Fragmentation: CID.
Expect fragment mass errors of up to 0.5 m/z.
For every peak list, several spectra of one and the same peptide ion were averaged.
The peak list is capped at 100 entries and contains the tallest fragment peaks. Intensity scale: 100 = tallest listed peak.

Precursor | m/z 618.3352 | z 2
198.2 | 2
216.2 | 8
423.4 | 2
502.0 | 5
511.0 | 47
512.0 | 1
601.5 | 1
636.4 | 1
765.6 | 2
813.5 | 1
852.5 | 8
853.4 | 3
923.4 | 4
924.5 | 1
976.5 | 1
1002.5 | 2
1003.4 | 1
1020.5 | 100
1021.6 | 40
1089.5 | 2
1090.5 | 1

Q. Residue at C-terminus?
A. That is lysine (K).

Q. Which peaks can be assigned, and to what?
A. 852.5 is y_7 | 923.4 is y_8 +A | 1020.5 is y_9 +P | 511.0 is y_9²⁺ | 216.2 is b_2 +SK | 813.5 is b_8 | 976.5 is b_9 +Y | 1089.5 is b_10 +L | 502.0 is y_9-H2O²⁺ | 198.2 is b_2-H2O | 853.4 is y_7+i | 924.5 is y_8+i | 1021.6 is y_9+i | 1090.5 is b_10+i

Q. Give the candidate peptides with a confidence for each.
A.
1. SKPASENVYLK (99%)

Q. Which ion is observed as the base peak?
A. It is y_9 at m/z 1020.5: the last 9 residues (PASENVYLK), charge 1+.

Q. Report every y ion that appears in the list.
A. y7, y8 and y9.

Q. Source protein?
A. Large ribosomal subunit protein eL18A (rpl1801, Q10192), residues 16 to 26; it is shared, with other genes numbering 1.